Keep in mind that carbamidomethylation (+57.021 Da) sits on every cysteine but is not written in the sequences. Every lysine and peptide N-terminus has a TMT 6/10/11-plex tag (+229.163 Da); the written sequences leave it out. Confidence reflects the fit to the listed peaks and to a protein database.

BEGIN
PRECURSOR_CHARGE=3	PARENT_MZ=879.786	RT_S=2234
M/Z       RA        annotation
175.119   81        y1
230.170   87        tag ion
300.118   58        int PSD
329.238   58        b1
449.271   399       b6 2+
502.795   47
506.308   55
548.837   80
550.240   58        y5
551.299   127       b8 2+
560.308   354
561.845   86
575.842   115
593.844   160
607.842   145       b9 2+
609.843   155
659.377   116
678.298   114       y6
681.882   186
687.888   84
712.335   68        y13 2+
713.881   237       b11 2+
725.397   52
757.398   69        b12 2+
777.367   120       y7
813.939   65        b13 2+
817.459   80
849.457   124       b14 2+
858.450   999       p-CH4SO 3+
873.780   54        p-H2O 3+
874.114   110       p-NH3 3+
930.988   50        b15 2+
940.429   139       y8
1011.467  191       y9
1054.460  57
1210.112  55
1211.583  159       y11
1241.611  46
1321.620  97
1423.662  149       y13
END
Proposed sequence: VLRPSDGM(+15.99)IPDSIAYVQCAGSR, 99%
Mods: oxidation on M8
Formula: C109[13C]4H186N31[15N]O36S2
Explained intensity: 67%
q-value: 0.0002
Protein match: CoB--CoM heterodisulfide reductase iron-sulfur subunit A family protein (DQK91_16370, A0A6P1ZHA7)
Residues: 233-254
Organism: Oceanidesulfovibrio marinus
Measured neutral mass: 2636.336 Da

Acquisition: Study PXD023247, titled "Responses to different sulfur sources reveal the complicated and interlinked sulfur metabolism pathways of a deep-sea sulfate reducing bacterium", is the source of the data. The sample under study is from Oceanidesulfovibrio marinus. Recorded for this sample: run type: fraction series; strain: CS1; material: cells. Digested with trypsin. Fragmentation: HCD; instrument: Q Exactive Plus.